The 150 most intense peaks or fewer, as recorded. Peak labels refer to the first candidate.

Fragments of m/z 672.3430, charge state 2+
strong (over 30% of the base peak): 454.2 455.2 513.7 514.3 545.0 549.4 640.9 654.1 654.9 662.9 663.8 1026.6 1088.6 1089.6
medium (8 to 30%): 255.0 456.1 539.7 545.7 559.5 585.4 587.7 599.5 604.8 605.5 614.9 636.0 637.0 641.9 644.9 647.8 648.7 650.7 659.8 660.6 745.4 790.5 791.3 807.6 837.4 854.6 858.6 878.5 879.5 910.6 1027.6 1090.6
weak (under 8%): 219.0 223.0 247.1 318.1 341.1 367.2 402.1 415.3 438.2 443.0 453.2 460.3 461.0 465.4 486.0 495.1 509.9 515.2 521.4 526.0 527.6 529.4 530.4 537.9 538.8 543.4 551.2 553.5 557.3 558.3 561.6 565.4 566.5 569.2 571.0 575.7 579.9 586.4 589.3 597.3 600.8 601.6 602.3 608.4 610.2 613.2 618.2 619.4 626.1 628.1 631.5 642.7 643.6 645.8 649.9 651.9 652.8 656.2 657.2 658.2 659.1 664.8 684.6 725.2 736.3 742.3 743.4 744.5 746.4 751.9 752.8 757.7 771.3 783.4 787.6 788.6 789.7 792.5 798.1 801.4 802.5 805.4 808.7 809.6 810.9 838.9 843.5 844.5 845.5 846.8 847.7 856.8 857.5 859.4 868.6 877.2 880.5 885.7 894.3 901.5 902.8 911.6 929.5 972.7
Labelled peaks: y(3) +GYK at 367.2; y(5) +QL at 608.4; y(6) +H at 745.4; y(7) +L at 858.6; y(8) +A at 929.5; y(9) +P at 1026.6; y(9)^2 at 513.7; y(10)^2 +A at 549.4; y(11)^2 +M at 614.9; b(2) +DM at 247.1; b(3) +A at 318.1; b(4) +P at 415.3; b(7) +ALH at 736.3; a(2) at 219.0; b(11)^2 or b(6) at 599.5; precursor-H2O^2 at 662.9; y(6) iso1 at 746.4; y(7) iso1 at 859.4; y(9) iso1 at 1027.6
Proposed sequence: DMAPALHQLGYK - 90%
Formula: C60H94N16O17S
Calculated mass: 1342.6704 Da
Precursor mass error: +0.8 ppm
Intensity explained: 22%
Bonds covered: 8 of 11
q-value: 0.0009
Source protein: Non-specific serine/threonine protein kinase (CHLRE_02g088750v5, A0A2K3E138)
Organism: Chlamydomonas reinhardtii
Observed mass: 1342.671 Da
Order not fixed by the main ion series: Q8-L9, G10-K12

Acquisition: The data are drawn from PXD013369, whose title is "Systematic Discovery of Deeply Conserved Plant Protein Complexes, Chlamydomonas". The biological source of the sample is Chlamydomonas reinhardtii. Recorded for this sample: run type: fraction series; strain: UTEX 2337 (cell wall-less); material: whole cells; extract: nuclear extract (CelLytic PN kit); method: size exclusion fractionation (BioSep-SEC-s4000), Orbitrap Fusion; fraction: 14. The digest was prepared with trypsin. The fragment scans are low resolution (about ±0.5 m/z).